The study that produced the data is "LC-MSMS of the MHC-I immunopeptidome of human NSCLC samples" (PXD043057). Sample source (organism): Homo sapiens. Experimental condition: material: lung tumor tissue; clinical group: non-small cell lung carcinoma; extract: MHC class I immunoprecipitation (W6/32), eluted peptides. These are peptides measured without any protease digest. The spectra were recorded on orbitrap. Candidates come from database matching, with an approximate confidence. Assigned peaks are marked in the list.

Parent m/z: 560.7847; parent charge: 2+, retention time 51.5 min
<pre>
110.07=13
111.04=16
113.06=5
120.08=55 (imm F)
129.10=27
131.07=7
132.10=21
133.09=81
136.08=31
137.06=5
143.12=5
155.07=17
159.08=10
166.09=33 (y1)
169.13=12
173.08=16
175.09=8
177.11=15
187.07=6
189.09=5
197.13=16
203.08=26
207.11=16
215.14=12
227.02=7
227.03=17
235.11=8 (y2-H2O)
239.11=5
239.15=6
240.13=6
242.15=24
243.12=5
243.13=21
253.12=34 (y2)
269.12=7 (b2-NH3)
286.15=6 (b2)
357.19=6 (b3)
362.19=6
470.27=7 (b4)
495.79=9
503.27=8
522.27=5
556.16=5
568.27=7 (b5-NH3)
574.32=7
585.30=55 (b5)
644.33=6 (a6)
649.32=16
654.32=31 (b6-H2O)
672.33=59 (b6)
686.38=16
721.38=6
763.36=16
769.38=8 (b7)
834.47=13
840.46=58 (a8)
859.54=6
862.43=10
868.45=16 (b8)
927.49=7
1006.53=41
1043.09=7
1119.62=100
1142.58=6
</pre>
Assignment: REAIDSPVSF (0.99)
Modified residues: none; Chemical formula: C49H77N13O17; Calculated mass: 1119.5560 Da; Error: -1.1 ppm; Cleavages seen: 8 of 9; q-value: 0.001; Protein: Regulator of nonsense transcripts 1 (UPF1, Q92900); Protein's organism: Homo sapiens